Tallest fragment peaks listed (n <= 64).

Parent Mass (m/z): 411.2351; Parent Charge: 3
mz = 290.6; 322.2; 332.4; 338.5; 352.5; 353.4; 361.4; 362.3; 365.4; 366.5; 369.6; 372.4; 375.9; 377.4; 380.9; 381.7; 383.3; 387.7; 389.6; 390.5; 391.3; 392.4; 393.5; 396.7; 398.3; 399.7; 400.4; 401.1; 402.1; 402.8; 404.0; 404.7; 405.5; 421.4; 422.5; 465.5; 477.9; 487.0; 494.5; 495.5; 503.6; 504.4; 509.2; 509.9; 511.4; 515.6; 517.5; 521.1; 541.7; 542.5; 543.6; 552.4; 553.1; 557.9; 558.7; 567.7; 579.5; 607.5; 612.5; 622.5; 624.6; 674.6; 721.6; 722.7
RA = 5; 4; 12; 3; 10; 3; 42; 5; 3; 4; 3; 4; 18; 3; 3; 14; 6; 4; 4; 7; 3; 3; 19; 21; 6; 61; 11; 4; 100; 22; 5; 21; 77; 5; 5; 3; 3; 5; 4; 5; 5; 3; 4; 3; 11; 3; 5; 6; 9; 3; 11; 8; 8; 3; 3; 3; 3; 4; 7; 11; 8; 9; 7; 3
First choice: KLQLHTGAGVHA
ID confidence: 90%
Modified residues: none; Chemical formula: C54H90N18O15; Theoretical neutral mass: 1230.6833 Da; Precursor mass error: +0.1 ppm; Share of listed intensity explained: 27%; Bond coverage: 4 of 11; Precursor neutral mass: 1230.683 Da
Ions assigned:
mz,ion
352.5,b6-H2O^2+ or b3-H2O
361.4,b6^2+
383.3,y4
405.5,p-H2O^3+
511.4,y6
543.6,y11-H2O^2+
552.4,y11^2+
612.5,y7
721.6,b6
722.7,b6 M+1

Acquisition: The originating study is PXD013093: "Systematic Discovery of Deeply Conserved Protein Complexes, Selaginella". Biological source: Selaginella moellendorffii. Sample conditions: run type: fraction series; material: green tissue; extract: native protein extract, size exclusion chromatography; fraction: SEC fraction 26. Enzyme used for proteolysis: trypsin. Measured on Orbitrap Fusion Lumos. MS2 resolution: low (0.5 m/z tolerance).